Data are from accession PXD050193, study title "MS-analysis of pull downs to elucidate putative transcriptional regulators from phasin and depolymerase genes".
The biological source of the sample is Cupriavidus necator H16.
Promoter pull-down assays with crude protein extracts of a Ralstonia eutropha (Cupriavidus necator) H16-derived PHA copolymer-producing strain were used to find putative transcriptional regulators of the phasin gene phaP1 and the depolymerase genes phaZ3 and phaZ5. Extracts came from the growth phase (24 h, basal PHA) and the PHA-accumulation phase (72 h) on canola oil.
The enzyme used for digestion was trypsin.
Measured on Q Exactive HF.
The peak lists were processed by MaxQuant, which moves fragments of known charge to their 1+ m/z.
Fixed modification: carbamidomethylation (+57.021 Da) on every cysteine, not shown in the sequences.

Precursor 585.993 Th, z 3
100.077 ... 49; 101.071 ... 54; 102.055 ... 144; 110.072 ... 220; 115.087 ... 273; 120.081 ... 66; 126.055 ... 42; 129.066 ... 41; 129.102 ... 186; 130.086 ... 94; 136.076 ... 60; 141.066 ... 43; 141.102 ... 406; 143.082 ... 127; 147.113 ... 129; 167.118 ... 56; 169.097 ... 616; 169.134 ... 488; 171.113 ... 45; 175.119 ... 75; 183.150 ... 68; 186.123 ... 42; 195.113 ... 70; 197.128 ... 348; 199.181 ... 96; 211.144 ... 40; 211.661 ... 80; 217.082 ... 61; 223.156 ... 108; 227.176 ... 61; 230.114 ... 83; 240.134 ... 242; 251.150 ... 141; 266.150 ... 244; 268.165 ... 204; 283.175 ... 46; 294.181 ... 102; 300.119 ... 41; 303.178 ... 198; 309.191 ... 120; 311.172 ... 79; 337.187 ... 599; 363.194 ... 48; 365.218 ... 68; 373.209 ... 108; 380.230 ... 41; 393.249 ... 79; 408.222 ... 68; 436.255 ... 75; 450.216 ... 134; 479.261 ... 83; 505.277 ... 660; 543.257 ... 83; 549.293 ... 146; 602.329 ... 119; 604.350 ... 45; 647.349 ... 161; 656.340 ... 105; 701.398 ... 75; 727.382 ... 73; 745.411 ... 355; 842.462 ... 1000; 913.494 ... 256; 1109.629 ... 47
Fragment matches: {"y1": 147.113, "y4": 450.216, "y5": 549.293, "y7": 745.411, "y7^2": 373.209, "y8": 842.462, "y9": 913.494, "y11": 1109.629, "b2": 143.082, "b3": 240.134, "b4": 311.172, "b5": 408.222, "b6": 479.261, "b8": 647.349, "y1-18": 129.102, "y1-17": 130.086, "a2": 115.087, "a4": 283.175, "a5": 380.230, "PAP internal": 266.150, "APV internal": 268.165, "PPV internal": 294.181, "APAP internal": 337.187, "PAPV internal": 365.218, "PPVV internal": 393.249, "PAPVA internal": 436.255, "PAPAPA internal": 505.277, "imm(E)": 102.055}
Candidates:
* AAPAPAPAPVAPPVVSSEK, probability 0.99
Mods: none; Formula: C80H130N20O24; Monoisotopic mass: 1754.9567 Da; Intensity explained: 57%; From protein: OmpA family protein (H16_A0788, Q0KDI6); Taxon: Cupriavidus necator; Neutral mass: 1754.957 Da